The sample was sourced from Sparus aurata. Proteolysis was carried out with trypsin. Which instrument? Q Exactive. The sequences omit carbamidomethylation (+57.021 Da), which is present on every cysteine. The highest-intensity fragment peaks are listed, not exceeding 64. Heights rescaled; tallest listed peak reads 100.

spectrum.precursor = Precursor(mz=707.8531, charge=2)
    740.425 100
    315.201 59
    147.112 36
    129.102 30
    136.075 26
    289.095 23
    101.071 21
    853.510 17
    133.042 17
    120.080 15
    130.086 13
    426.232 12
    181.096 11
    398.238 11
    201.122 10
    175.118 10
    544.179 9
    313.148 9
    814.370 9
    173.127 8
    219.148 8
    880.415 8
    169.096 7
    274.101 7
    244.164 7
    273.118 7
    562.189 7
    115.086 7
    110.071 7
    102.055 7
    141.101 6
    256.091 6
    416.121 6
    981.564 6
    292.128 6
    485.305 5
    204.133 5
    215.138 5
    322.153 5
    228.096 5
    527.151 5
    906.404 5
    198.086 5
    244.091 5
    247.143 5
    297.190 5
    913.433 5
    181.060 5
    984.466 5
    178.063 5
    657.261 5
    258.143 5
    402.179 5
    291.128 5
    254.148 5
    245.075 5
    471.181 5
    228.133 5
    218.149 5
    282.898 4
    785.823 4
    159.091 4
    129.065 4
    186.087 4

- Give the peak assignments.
  147.112 y1, 218.149 y2, 315.201 y3, 485.305 y5, 740.425 y8, 853.510 y9, 981.564 y10, 274.101 b3, 562.189 b5, 129.102 y1-H2O, 130.086 y1-NH3, 201.122 y2-NH3, 297.190 y3-H2O, 256.091 b3-H2O, 416.121 b4-H2O, 544.179 b5-H2O, 657.261 b6-H2O, 129.065 int(AG), 141.101 int(PA-CO), 169.096 int(PA), 289.095 int(CQ), 313.148 int(PSAG), 402.179 int(CQI), 426.232 int(QIPS), 101.071 immonium Q, 133.042 immonium C(cam)

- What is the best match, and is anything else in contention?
  DGTCQIPSAGLPAK
P(correct): 0.99

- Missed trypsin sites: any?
  No.

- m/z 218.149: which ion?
  Identity of m/z 218.149: y2 - the last 2 residues (AK), charge 1+.

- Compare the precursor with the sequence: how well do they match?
  The calculated m/z equals 707.8534; accordingly, the error equals -0.4 ppm.

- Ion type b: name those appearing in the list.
  b3 and b5.